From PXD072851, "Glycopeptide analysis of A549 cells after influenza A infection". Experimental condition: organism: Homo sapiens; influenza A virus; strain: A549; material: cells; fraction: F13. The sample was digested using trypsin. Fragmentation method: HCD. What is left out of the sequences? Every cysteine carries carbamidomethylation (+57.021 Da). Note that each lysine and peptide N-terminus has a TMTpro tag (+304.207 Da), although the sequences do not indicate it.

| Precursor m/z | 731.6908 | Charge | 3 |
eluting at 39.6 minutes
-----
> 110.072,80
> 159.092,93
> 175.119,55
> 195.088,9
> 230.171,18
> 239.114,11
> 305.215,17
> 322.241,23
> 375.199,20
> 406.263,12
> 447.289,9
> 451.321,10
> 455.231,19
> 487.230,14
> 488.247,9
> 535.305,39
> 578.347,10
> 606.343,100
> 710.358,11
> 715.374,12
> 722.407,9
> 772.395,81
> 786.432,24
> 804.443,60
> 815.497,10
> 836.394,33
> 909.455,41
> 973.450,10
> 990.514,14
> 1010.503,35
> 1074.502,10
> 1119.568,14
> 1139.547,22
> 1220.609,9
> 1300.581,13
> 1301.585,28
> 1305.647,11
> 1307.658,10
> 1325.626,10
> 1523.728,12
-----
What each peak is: 175.12 y1 +R, 836.39 y7, 973.45 y8 +H, 487.23 y8^2, 1074.50 y9 +T, 406.26 b1 +T, 535.31 b2 +E, 606.34 b3 +A, 804.44 b5 +PT, 990.51 b6 +W, 1119.57 b7 +E, 1220.61 b8 +T, 488.25 y4-CH4SO, 715.37 y6-CH4SO, 772.40 y7-CH4SO, 909.46 y8-CH4SO, 455.23 y8-CH4SO^2, 1010.50 y9-CH4SO, 1139.55 y10-CH4SO, 1325.63 y11-CH4SO, 1523.73 y13-CH4SO, 786.43 b5-H2O, 578.35 a3, 710.36 precursor-CH4SO^3, 195.09 int HG, 239.11 int TH, 110.07 imm H, 159.09 imm W, 305.22 whole tag
Best hit: TEAPTWETHGNLM[Oxidation]TER
Estimated probability: 99%
Share of listed intensity explained: 84%; Backbone bonds with an ion: 9 of 15; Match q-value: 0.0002; Source protein: Nucleoporin NUP188 (NUP188, Q5SRE5); Taxon: Homo sapiens; Precursor neutral mass: 2192.051 Da; Residues the ladder does not order: P4-T5, G10-E15